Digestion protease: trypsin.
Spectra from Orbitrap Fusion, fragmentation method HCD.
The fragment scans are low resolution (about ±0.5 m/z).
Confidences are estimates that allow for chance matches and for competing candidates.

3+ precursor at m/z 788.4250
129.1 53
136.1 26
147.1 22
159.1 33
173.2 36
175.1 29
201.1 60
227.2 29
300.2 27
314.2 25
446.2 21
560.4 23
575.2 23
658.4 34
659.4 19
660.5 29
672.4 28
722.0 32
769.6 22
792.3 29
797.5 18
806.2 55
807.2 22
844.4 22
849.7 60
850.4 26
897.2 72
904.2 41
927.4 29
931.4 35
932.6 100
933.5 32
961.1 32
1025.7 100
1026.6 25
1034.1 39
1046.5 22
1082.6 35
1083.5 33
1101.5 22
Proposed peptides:
1) AELWAGIRHDIGLSGDSPLLSR | 90%
PTMs: none; Calculated monoisotopic mass: 2362.2393 Da; Precursor error: +5.8 ppm; Cleavages seen: 11 of 21; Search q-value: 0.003; Observed mass: 2362.253 Da
Fragment ions:
129.1 53 unknown
136.1 26 unknown
147.1 22 unknown
159.1 33 imm(W)
173.2 36 a2
175.1 29 y1
201.1 60 b2
227.2 29 unknown
300.2 27 unknown
314.2 25 b3
446.2 21 unknown
560.4 23 unknown
575.2 23 b10 2+
658.4 34 unknown
659.4 19 unknown
660.5 29 b12 2+
672.4 28 y6
722.0 32 y20 3+
769.6 22 unknown
792.3 29 unknown
797.5 18 unknown
806.2 55 unknown
807.2 22 unknown
844.4 22 y8
849.7 60 unknown
850.4 26 unknown
897.2 72 y17 2+
904.2 41 unknown
927.4 29 unknown
931.4 35 y9
932.6 100 y18 2+
933.5 32 unknown
961.1 32 unknown
1025.7 100 y19 2+
1026.6 25 unknown
1034.1 39 unknown
1046.5 22 unknown
1082.6 35 unknown
1083.5 33 unknown
1101.5 22 y11